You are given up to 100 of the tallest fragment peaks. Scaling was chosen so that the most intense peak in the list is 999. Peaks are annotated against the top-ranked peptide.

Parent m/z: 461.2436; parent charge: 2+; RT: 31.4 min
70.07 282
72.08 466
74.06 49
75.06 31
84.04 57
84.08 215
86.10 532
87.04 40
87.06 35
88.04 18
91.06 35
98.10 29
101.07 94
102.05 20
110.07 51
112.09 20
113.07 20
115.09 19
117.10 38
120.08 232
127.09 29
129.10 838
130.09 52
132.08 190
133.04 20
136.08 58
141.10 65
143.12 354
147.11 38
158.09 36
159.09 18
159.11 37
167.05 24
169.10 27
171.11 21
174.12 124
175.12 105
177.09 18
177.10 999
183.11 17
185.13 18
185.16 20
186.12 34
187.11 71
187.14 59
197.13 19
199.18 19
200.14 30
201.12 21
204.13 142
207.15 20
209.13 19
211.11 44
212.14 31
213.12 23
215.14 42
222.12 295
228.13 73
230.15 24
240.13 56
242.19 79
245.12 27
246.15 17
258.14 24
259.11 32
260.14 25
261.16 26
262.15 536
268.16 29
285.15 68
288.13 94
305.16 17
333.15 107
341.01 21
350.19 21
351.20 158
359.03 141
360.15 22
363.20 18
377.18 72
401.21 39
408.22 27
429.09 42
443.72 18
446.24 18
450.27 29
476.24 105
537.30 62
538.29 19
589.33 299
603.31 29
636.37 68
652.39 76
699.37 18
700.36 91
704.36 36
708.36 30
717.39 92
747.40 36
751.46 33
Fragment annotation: y(1) +R at 175.12; y(2) +S at 262.15; y(3) +D at 377.18; y(4) +V at 476.24; y(5) +L at 589.33; y(6) +Q at 717.39; b(2) +(cam)-FQ at 333.15; b(3) +L at 446.24; y(1)-NH3 at 158.09; y(2)-NH3 at 245.12; y(3)-NH3 at 360.15; y(6)-H2O at 699.37; y(6)-NH3 at 700.36; y(6)-H2O++ at 350.19; a(1) at 177.10; a(2) at 305.16; imm V at 72.08; imm Q-NH3 at 84.04; imm L/I at 86.10; imm D at 88.04; imm Q at 101.07; imm R-NH3 at 112.09; imm F at 120.08
Call: (cam)-FQLVDSR (90%)
Molecular formula: C40H64N12O13; Calculated mass: 920.4716 Da; Precursor mass error: +1.2 ppm; Order taken from the database: none

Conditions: Experimental condition: material: liver. Enzymatic digestion was performed using trypsin. For these spectra the fragmentation method was HCD.